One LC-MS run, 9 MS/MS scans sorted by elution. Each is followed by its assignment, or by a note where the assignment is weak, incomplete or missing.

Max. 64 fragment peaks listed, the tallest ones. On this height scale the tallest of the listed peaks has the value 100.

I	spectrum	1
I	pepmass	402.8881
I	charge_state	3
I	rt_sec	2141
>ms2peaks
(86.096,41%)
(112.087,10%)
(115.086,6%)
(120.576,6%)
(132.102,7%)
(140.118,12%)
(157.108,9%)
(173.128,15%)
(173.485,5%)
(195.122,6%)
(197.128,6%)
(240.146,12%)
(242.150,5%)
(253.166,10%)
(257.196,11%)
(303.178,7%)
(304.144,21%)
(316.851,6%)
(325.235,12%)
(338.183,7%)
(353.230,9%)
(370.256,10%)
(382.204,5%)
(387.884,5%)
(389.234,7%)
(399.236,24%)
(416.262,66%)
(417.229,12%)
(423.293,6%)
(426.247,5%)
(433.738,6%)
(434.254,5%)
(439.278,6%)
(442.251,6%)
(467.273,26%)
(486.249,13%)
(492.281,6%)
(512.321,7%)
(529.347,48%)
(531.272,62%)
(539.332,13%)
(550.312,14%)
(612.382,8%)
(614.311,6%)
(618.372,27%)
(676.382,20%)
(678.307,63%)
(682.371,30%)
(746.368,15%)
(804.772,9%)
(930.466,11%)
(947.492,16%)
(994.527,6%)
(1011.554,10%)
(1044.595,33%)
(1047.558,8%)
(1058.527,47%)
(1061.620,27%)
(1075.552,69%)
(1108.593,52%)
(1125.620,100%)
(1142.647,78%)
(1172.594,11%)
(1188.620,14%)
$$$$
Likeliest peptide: unknown
Observed mass: 1205.642 Da

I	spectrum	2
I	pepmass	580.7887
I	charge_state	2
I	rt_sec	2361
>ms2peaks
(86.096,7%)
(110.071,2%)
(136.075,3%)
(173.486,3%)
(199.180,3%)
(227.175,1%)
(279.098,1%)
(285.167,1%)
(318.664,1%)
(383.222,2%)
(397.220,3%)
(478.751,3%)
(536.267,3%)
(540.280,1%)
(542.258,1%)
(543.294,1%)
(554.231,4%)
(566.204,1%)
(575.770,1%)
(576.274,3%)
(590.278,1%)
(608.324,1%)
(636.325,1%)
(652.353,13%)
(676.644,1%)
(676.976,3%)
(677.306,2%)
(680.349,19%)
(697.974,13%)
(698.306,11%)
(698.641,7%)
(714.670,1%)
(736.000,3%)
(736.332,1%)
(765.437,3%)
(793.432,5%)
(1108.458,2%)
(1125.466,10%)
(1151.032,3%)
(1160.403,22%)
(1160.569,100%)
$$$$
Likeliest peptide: GLRDTHIYDA
Estimated confidence: fairly high
Error: +0.6 ppm
Explained intensity: 60%
From protein: WD repeat-containing protein 76 (WDR76, Q9H967)
Residues: 468-477
Protein's organism: Homo sapiens
Observed mass: 1159.563 Da
Peak identities: [(86.10, "imm L/I"), (110.07, "imm H"), (136.08, "imm Y"), (397.22, "b7 2+"), (478.75, "b8 2+"), (536.27, "b9 2+"), (543.29, "b5"), (652.35, "a6"), (680.35, "b6"), (765.44, "a7"), (793.43, "b7"), (1160.57, "prec")]

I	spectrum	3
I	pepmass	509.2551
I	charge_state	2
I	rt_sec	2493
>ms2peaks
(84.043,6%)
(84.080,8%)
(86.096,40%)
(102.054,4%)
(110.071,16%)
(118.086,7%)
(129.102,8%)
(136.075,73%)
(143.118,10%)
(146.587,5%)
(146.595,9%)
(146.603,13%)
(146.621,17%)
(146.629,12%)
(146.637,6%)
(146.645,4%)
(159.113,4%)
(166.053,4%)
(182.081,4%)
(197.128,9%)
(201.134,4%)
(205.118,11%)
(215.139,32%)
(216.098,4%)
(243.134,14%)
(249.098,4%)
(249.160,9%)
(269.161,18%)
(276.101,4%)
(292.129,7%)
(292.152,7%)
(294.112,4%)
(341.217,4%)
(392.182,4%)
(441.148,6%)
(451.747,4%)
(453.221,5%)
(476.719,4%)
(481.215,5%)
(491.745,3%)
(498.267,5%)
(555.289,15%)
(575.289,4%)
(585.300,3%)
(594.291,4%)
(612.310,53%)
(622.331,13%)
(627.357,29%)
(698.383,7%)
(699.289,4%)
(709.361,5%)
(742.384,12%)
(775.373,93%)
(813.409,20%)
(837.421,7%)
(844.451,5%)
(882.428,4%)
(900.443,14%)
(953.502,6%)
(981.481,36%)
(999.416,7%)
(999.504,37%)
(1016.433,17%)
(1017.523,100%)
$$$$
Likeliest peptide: ELYGGTQHI
Estimated confidence: fairly high
Error: +2.9 ppm
Explained intensity: 41%
From protein: 5'-nucleotidase domain-containing protein 2 (NT5DC2, Q9H857)
Residues: 158-166
Protein's organism: Homo sapiens
Observed mass: 1016.496 Da
Peak identities: [(84.04, "imm E-H2O"), (86.10, "imm L/I"), (102.05, "a1"), (110.07, "imm H"), (136.08, "imm Y"), (215.14, "a2"), (216.10, "internal GGT"), (243.13, "b2"), (269.16, "y2"), (498.27, "y4"), (555.29, "y5"), (612.31, "y6"), (775.37, "y7")]
Further peaks fit a co-eluting peptide: KLDNNLDSV, charge 2, m/z 509.27; its peaks: y1 118.09, y2 205.12, b5 585.30, b6 698.38, b7 813.41, b8 900.44

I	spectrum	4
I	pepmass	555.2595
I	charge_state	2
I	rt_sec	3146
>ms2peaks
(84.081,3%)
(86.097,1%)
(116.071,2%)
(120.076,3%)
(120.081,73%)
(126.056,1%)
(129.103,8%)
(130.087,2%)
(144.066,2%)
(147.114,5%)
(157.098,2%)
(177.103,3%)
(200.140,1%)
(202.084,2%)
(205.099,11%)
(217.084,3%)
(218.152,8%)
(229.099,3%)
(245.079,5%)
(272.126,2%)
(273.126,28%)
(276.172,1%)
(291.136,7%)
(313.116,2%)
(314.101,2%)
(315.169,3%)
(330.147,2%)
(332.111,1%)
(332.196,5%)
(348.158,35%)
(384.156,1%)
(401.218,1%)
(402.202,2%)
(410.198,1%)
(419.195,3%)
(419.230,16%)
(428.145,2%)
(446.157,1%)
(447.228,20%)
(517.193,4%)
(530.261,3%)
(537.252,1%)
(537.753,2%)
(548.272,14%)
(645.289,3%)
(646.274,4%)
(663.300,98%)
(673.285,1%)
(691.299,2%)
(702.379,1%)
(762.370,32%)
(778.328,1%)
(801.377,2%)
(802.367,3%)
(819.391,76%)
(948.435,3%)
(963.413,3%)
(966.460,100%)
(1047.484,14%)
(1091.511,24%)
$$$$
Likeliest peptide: no confident match
Observed mass: 1108.504 Da

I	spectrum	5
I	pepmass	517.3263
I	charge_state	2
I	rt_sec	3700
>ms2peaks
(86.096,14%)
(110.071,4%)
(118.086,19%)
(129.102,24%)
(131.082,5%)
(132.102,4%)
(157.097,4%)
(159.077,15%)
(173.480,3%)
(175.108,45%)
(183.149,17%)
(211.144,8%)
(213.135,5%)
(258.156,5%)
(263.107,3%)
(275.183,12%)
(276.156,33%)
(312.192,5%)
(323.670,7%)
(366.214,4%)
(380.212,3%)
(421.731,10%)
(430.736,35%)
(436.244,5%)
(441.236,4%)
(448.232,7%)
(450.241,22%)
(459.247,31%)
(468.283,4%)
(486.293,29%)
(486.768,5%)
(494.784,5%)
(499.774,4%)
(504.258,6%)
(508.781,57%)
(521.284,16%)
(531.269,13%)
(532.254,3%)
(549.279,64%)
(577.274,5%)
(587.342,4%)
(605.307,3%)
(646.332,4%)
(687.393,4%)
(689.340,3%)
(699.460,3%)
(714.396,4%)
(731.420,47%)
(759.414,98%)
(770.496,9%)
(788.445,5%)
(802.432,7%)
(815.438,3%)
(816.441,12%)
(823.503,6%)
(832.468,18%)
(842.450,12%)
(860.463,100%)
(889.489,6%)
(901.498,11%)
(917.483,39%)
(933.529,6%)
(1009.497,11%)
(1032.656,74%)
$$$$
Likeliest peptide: unknown
Observed mass: 1032.638 Da

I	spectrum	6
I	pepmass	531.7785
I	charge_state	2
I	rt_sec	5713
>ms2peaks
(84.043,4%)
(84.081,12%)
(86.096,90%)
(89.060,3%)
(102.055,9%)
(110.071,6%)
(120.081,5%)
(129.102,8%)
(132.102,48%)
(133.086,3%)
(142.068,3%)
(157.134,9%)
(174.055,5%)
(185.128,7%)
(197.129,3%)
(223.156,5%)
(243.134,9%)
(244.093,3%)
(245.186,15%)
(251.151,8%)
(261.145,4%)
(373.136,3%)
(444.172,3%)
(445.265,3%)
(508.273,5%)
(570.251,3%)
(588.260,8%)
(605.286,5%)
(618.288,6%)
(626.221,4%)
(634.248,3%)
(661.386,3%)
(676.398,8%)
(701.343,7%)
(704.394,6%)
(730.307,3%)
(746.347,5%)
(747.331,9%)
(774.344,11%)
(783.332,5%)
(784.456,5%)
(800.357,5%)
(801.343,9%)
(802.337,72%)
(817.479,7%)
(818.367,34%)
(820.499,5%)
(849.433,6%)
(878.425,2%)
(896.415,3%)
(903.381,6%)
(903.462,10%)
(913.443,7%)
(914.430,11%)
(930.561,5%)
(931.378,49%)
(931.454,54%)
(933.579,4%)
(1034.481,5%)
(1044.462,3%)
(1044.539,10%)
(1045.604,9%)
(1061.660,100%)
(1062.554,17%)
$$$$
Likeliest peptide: not identified
Observed mass: 1061.542 Da

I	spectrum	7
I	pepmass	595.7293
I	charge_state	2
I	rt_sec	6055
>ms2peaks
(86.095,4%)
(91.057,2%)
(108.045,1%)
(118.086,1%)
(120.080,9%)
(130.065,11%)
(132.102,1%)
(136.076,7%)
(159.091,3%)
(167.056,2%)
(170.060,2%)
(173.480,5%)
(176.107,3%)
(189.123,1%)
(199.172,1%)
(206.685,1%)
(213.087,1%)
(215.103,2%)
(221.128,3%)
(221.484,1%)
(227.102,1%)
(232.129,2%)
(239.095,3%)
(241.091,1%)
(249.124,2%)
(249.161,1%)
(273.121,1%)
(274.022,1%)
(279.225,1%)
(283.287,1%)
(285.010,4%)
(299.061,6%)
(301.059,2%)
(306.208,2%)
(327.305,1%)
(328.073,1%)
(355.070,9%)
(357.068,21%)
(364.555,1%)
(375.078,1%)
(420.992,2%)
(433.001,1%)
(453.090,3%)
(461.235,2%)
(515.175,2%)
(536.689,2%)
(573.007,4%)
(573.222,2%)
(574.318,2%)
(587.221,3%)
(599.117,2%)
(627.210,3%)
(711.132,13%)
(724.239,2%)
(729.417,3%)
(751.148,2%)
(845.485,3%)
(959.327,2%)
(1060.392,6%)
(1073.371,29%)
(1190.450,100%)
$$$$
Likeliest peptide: not identified
Observed mass: 1189.444 Da

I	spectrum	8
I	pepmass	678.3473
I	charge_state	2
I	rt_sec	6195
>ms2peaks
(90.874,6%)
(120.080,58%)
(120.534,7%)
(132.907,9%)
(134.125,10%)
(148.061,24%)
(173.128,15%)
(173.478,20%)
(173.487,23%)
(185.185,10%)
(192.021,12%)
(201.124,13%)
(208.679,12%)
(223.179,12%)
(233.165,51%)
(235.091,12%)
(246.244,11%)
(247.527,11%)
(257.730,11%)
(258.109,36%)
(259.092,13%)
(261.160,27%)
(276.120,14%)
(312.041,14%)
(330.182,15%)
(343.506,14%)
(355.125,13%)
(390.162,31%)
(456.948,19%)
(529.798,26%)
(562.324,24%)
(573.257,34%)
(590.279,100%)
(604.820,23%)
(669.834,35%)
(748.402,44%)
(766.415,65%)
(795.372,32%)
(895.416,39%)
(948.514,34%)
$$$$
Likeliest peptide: FLSLTGFSLNQE
Estimated confidence: high
Error: +2.3 ppm
Explained intensity: 69%
From protein: Nonsense-mediated mRNA decay factor SMG7 (SMG7, Q92540)
Residues: 931-942
Protein's organism: Homo sapiens
Observed mass: 1354.680 Da
Peak identities: [(120.08, "imm F"), (148.06, "y1"), (173.13, "internal LS-CO"), (201.12, "internal LS"), (233.17, "a2"), (258.11, "y2-H2O"), (259.09, "y2-NH3"), (261.16, "b2"), (276.12, "y2"), (330.18, "b3-H2O"), (390.16, "y3"), (562.32, "b5"), (573.26, "y5-NH3"), (590.28, "y5"), (669.83, "prec-NH3 2+"), (748.40, "b7-H2O"), (766.42, "b7"), (895.42, "y8"), (948.51, "b9-H2O")]

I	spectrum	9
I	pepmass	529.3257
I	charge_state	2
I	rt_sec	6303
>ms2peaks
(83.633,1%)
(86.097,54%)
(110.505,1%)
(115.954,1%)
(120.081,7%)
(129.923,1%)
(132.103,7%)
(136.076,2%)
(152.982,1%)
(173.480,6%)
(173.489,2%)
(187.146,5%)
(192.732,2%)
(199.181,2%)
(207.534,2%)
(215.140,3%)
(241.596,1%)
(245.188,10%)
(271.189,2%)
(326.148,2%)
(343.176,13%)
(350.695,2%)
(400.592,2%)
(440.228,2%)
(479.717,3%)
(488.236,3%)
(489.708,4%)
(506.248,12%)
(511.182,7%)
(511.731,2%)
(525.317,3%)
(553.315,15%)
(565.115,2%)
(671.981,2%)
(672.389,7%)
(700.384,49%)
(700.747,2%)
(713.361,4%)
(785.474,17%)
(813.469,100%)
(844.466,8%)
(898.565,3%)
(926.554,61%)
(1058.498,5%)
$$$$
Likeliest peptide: RADPLFLLI
Estimated confidence: fairly high
Error: +3.5 ppm
Explained intensity: 80%
From protein: E3 ubiquitin-protein ligase MARCHF5 (MARCHF5, Q9NX47)
Residues: 136-144
Protein's organism: Homo sapiens
Observed mass: 1056.637 Da
Peak identities: [(86.10, "imm L/I"), (120.08, "imm F"), (132.10, "y1"), (245.19, "y2"), (326.15, "b3-NH3"), (343.18, "b3"), (350.70, "b6 2+"), (440.23, "b4"), (525.32, "a5"), (553.32, "b5"), (672.39, "a6"), (700.38, "b6"), (785.47, "a7"), (813.47, "b7"), (898.57, "a8"), (926.55, "b8")]

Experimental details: Species: Homo sapiens. Recorded for this sample: run type: fraction series; strain: SK-N-MC expressing HLA-A*02:01; material: cells; health: Ewing sarcoma; treatment: untreated; extract: HLA class I peptides (bb7.2 immunoprecipitation); fraction: 4. Which protease was used? None; the peptides were measured undigested. Instrument = Orbitrap Fusion.